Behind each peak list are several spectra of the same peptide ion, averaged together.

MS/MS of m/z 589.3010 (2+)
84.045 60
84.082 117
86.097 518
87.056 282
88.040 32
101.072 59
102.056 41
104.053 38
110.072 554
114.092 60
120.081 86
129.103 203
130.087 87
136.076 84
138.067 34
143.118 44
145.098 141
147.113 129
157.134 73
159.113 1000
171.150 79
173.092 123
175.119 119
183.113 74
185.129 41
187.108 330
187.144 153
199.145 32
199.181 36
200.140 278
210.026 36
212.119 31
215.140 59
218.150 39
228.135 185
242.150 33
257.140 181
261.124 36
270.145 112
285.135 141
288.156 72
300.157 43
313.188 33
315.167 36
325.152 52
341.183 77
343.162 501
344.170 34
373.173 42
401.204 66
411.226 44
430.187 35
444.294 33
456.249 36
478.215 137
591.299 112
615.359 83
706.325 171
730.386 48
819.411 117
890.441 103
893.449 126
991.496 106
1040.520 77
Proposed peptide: SVTAIDISS[+27.9949]EK
Confidence in the match: 0.70
Alternatives: SVTAIDIS[+27.9949]SEK (confidence 0.25)
Source protein: Galactitol 1-phosphate 5-dehydrogenase (gatD, P0A9S3); Protein positions: 187-197
Annotated peaks (best match): immonium E-H2O = 84.045 | immonium K-NH3 = 84.082 | immonium L/I = 86.097 | immonium D = 88.040 | immonium E = 102.056 | y1-H2O = 129.103 | y1-NH3 = 130.087 | internal TA-CO = 145.098 | y1 = 147.113 | internal AI-CO = 157.134 | a2 = 159.113 | internal TA = 173.092 | internal AI = 185.129 | b2 = 187.108 | b3-H2O = 270.145 | b3 = 288.156 | internal AID = 300.157 | b4-H2O = 341.183 | y3-H2O = 373.173 | y7-H2O²⁺ = 401.204 | y4 = 478.215 | y5 = 591.299 | y6 = 706.325 | y7 = 819.411 | y8 = 890.441 | y9 = 991.496

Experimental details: The sample material stems from Escherichia coli. The data were collected using HCD fragmentation.